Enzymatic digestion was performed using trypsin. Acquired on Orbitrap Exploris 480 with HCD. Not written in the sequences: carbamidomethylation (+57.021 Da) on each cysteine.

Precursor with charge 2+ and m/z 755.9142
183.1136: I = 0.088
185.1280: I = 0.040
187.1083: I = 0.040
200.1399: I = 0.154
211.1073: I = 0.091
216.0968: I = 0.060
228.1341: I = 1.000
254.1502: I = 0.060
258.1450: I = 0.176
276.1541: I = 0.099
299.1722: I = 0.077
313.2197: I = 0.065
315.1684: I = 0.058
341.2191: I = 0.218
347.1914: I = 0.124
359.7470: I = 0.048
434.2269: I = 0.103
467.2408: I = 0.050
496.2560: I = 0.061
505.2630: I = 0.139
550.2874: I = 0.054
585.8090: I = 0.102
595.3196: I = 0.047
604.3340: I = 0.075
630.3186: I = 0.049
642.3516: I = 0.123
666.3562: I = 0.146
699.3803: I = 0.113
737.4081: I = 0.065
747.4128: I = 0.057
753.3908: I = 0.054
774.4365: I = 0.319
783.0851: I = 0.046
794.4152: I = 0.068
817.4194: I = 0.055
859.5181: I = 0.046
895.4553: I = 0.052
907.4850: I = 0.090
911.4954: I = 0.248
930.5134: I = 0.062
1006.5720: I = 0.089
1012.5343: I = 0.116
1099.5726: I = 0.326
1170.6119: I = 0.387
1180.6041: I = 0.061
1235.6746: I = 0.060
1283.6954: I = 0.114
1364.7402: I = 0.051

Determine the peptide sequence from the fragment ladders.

Precursor record: m/z 755.9142 | charge 2+ | neutral mass 1509.814 Da.

Stepping through the y ions from the C-terminus, beginning from water plus a proton (19.018):
y2 276.1541: +257.1363 = tentatively A + W, or E + K, or R + T, order unknown
y3 347.1914: +71.0373 = A
y4 434.2269: +87.0355 = S
y5 505.2630: +71.0361 = A
y6 604.3340: +99.0710 = V
y8 774.4365: +170.1025 = tentatively A + V, or G + L/I, order unknown
y9 911.4954: +137.0589 = H
y10 1012.5343: +101.0389 = T
y11 1099.5726: +87.0383 = S
y12 1170.6119: +71.0393 = A
y13 1283.6954: +113.0835 = L/I
Final y -> MH+: 227.13 = tentatively A + R, or L/I + N, or Q + V, order unknown

b ladder, read from the N-terminal end, beginning with a proton (1.007):
b2 228.1341: +227.1268 = tentatively A + R, or L/I + N, or Q + V, order unknown
b3 341.2191: +113.0850 = L/I
b 794.4152: +453.1961 = a gap of unknown composition
b 1006.5720: +212.1568 = tentatively L/I + V, order unknown
b 1235.6746: +229.1026 = tentatively Q + T, order unknown
Delta (MH+ - H2O - last b): 257.14 = tentatively A + W, or E + K, or R + T, order unknown

From b 794.4152, y 774.4365 and the neutral mass: 57.02 = G
From b 794.4152, y 604.3340 and the neutral mass: 113.08 = L/I

Putting the steps together: {227.1268}LASTHGLVASA{257.1363}. This is not a full sequence. L = Leu or Ile.

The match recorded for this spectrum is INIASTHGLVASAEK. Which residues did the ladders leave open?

227.1268 = IN (calculated 227.127)
257.1363 = EK (calculated 257.138)
Peptide mass: 1509.815 Da (calculated).

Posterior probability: 0.99
Identified fragments: y2 +EK 276.15 | y3 +A 347.19 | y4 +S 434.23 | y5 +A 505.26 | y6 +V 604.33 | y8 +GL 774.44 | y9 +H 911.50 | y10 +T 1012.53 | y11 +S 1099.57 | y11++ 550.29 | y12 +A 1170.61 | y12++ 585.81 | y13 +I 1283.70 | y13++ 642.35 | y14++ +N 699.38 | b2 +IN 228.13 | b3 +I 341.22 | b8 794.42 | b10 +LV 1006.57 | b13 +ASA 1235.67 | y2-H2O 258.15 | b2-NH3 211.11 | a2 200.14 | a3 313.22 | parent-NH3++ 747.41 | IA internal 185.13 | NIA internal 299.17